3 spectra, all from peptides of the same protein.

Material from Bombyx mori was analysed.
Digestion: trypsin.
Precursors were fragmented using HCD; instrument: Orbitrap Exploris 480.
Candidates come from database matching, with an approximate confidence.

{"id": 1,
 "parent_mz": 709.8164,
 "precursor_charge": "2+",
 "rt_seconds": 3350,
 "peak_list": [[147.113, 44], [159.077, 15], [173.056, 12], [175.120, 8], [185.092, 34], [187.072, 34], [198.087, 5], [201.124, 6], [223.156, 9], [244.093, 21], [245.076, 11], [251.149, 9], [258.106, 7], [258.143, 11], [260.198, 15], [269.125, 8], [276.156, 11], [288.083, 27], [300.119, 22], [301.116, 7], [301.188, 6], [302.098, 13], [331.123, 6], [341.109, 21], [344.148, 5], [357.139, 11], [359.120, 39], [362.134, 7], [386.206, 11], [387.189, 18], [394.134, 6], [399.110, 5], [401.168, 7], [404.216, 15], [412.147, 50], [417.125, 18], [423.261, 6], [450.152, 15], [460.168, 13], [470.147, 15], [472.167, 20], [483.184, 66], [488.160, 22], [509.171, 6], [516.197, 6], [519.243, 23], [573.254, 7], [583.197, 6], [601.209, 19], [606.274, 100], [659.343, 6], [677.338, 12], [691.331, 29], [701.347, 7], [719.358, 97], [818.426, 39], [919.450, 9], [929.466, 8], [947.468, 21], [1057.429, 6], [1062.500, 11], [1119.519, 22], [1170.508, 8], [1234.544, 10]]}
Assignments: 147.113 y1, 276.156 y2, 404.216 y3, 519.243 y4, 606.274 y5, 719.358 y6, 818.426 y7, 947.468 y8, 1062.500 y9, 1119.519 y10, 1234.544 y11, 185.092 b2, 300.119 b3, 357.139 b4, 472.167 b5, 601.209 b6, 258.143 y2-H2O, 386.206 y3-H2O, 387.189 y3-NH3, 701.347 y6-H2O, 929.466 y8-H2O, 583.197 b6-H2O, 159.077 int(AD-CO), 173.056 int(DG), 187.072 int(AD), 201.124 int(IS), 244.093 int(DQ), 245.076 int(DE), 288.083 int(DGD), 302.098 int(GDE), 331.123 int(SDQ), 344.148 int(DEV), 359.120 int(ADGD), 401.168 int(GDEV), 417.125 int(DGDE), 460.168 int(SDQE)
Best hit: (ac)-AADGDEVISDQEK
Confidence in the match: high

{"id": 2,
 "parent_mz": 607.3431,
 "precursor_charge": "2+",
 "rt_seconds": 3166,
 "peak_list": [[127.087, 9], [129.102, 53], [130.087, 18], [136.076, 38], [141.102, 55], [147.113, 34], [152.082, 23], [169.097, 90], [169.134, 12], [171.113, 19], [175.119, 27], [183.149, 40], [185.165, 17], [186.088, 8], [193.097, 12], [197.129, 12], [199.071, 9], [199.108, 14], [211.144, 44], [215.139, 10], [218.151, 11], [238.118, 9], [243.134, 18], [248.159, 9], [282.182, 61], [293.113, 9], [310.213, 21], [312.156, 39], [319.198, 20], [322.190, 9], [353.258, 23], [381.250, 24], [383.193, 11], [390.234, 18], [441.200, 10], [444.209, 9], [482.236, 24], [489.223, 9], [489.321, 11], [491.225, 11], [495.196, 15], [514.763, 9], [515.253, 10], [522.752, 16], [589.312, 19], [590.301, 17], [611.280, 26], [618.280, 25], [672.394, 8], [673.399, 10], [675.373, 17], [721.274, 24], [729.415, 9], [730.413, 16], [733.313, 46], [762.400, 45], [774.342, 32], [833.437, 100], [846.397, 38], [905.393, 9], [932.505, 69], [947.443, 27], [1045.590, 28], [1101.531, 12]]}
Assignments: 147.113 y1, 218.151 y2, 319.198 y3, 390.234 y4, 675.373 y7, 762.400 y8, 833.437 y9, 932.505 y10, 1045.590 y11, 169.097 b2, 282.182 b3, 381.250 b4, 129.102 y1-H2O, 130.087 y1-NH3, 141.102 a2, 353.258 a4, 310.213 int(PLV)
Best hit: APLVASGEVATAK
Confidence in the match: high

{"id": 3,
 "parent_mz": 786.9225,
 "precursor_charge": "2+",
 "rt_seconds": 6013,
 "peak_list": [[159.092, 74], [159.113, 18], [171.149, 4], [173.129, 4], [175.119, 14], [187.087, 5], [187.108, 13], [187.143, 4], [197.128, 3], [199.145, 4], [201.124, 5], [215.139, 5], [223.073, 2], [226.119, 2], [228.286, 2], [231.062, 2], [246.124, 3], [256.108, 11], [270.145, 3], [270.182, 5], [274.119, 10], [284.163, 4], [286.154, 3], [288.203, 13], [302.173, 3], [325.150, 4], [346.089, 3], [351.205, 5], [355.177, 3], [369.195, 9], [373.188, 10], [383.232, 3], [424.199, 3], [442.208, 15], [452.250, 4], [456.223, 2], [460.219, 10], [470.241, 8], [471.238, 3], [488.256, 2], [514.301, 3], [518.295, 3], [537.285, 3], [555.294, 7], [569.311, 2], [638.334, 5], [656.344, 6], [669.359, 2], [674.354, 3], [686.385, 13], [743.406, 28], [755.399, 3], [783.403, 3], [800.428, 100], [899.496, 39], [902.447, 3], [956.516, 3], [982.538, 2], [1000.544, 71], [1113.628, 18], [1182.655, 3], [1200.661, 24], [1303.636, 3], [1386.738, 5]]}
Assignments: 175.119 y1, 288.203 y2, 518.295 y4, 686.385 y6, 743.406 y7, 800.428 y8, 899.496 y9, 1000.544 y10, 1113.628 y11, 1200.661 y12, 1386.738 y13, 187.108 b2, 373.188 b3, 460.219 b4, 674.354 b6, 669.359 y6-NH3, 783.403 y8-NH3, 982.538 y10-H2O, 1182.655 y12-H2O, 355.177 b3-H2O, 442.208 b4-H2O, 555.294 b5-H2O, 656.344 b6-H2O, 159.113 a2, 173.129 int(SL-CO), 187.143 int(LT-CO), 197.128 int(LT-H2O), 201.124 int(SL), 215.139 int(LT), 226.119 int(GPA), 246.124 int(WS-CO), 256.108 int(WS-H2O), 270.145 int(PAT), 274.119 int(WS), 284.163 int(SLT-H2O), 286.154 int(VW), 302.173 int(SLT), 159.092 immonium W
Best hit: SVWSLTVGGPATELR
Confidence in the match: high

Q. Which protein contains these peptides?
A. F-actin-capping protein subunit alpha (101738938, A0A8R2ALE2).

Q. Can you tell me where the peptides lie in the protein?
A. AADGDEVISDQEK (2-14), SVWSLTVGGPATELR (177-191), APLVASGEVATAK (216-228).

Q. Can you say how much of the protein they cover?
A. That is 41 of 288 residues, so 14%.